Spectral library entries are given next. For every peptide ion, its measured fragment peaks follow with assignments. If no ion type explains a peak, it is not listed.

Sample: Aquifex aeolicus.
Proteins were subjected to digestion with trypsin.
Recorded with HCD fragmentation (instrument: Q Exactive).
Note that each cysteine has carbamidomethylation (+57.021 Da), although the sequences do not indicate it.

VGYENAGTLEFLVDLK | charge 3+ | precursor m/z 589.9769
157.097 = 141 [b(2)]
187.144 = 126 [internal TL-CO]
197.128 = 148 [internal TL-H2O]
215.139 = 352 [internal TL]
233.165 = 181 [internal FL-CO]
242.186 = 92 [y(2)-H2O]
243.134 = 170 [internal LE]
244.092 = 159 [internal EN]
259.108 = 215 [internal EF-H2O]
260.197 = 559 [y(2)]
261.160 = 175 [internal FL]
277.117 = 82 [internal EF]
293.113 = 91 [internal YE]
328.187 = 163 [internal LVD]
357.212 = 128 [y(3)-H2O]
367.726 = 133 [y(6)^2+]
372.192 = 92 [internal LEF-H2O]
375.224 = 411 [y(3)]
390.204 = 146 [internal LEF]
449.204 = 140 [b(4)]
474.293 = 545 [y(4)]
563.249 = 121 [b(5)]
587.378 = 444 [y(5)]
691.302 = 93 [b(7)]
734.443 = 999 [y(6)]
774.341 = 342 [b(8)-H2O]
792.356 = 103 [b(8)]
845.475 = 135 [y(7)-H2O]
863.490 = 670 [y(7)]
887.424 = 86 [b(9)-H2O]
959.539 = 218 [y(8)-NH3]
976.576 = 150 [y(8)]
1034.480 = 88 [b(10)]
Assignment confidence: 99%

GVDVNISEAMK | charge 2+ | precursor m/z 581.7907
157.097 = 516 [b(2)]
261.126 = 291 [y(2)-NH3]
272.124 = 864 [b(3)]
329.146 = 209 [internal DVN]
349.193 = 171 [y(3)]
478.233 = 123 [y(4)]
565.267 = 512 [y(5)]
678.352 = 302 [y(6)]
792.390 = 999 [y(7)]
891.460 = 178 [y(8)]
1006.486 = 834 [y(9)]
Assignment confidence: 99%